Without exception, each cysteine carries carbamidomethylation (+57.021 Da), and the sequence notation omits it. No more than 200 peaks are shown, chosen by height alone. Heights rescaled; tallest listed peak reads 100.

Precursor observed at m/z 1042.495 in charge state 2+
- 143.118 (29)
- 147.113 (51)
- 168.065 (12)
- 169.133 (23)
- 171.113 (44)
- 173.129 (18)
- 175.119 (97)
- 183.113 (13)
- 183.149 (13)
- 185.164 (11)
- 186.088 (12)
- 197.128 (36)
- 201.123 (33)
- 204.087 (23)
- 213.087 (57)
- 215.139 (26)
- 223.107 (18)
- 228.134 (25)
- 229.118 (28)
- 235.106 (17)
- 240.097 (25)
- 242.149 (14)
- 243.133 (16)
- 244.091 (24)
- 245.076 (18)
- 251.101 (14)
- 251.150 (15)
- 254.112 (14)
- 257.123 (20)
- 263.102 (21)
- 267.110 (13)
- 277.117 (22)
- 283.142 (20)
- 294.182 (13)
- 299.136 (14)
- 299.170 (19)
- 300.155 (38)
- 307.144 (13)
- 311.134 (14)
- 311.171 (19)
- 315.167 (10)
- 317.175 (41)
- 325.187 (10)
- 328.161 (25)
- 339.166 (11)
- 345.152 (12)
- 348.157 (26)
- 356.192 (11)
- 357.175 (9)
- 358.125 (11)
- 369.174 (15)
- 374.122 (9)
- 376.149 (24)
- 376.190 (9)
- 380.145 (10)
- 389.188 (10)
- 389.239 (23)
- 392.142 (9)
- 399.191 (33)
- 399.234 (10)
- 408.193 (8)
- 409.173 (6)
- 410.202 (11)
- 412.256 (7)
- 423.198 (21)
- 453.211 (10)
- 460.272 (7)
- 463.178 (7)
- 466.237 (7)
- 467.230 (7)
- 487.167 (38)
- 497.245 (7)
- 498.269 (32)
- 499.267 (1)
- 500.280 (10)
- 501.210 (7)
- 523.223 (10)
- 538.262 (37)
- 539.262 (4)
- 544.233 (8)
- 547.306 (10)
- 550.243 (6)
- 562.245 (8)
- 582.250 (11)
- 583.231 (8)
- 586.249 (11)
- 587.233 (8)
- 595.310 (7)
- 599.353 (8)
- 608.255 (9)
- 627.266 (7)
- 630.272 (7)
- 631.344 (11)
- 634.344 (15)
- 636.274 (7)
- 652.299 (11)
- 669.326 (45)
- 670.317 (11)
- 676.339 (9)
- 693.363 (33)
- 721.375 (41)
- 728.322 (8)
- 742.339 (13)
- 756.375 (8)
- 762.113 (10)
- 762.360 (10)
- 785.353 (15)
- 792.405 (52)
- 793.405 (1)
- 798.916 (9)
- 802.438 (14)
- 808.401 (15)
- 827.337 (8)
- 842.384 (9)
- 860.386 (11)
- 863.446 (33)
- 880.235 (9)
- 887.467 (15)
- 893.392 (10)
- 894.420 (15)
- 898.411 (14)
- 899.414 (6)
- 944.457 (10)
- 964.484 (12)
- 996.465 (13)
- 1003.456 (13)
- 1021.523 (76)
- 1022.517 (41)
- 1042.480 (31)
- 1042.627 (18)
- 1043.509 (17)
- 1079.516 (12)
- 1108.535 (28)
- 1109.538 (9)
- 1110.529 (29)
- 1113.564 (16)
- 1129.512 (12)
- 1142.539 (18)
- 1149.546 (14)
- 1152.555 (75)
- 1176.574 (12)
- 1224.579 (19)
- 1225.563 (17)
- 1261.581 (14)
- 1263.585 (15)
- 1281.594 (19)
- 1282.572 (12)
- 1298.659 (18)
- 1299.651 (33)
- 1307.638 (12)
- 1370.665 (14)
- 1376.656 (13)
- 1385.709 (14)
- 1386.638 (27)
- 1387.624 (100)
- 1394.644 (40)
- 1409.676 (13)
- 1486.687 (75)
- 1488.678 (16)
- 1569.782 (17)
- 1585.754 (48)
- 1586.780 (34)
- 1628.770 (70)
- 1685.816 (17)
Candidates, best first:
1) VALDFEQEMGTAASSSALEK - 99%
Molecular formula: C88H142N22O34S
Calculated monoisotopic mass: 2082.9780 Da
Matched intensity: 16%
Backbone bonds with an ion: 14 of 19
Order not shown by the fragments: V1-A2, L3-E6, L18-E19
Fragment assignments: 143.118 (a2) | 147.113 (y1) | 171.113 (b2) | 389.239 (y3) | 460.272 (y4) | 547.306 (y5) | 634.344 (y6) | 721.375 (y7) | 792.405 (y8) | 793.405 (y8 13C) | 863.446 (y9) | 964.484 (y10) | 1021.523 (y11) | 1152.555 (y12) | 1263.585 (y13-18) | 1281.594 (y13) | 1409.676 (y14)

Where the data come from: Sample source (organism): Schistosoma mansoni. Conditions of this sample: material: male posterior third (back end); time: adult, 45 days after mouse infection; sex: male. The protease here was trypsin.